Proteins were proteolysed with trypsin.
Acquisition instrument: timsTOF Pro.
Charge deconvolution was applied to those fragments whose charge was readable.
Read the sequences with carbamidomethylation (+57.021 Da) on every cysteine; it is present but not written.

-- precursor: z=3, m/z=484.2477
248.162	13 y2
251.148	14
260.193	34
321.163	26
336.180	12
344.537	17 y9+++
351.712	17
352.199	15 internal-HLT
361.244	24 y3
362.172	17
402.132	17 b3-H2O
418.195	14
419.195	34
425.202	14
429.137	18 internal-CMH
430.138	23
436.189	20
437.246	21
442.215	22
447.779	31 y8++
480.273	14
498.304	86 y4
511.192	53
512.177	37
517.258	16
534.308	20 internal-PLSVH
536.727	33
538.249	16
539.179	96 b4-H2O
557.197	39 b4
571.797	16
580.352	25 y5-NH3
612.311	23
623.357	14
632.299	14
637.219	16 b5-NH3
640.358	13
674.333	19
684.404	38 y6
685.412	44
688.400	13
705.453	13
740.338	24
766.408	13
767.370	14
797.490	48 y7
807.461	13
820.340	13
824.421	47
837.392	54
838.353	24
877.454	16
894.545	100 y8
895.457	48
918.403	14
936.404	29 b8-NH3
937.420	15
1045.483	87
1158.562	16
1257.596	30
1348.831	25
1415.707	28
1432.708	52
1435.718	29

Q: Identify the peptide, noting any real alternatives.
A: QCMHPLSVHLTK, very strong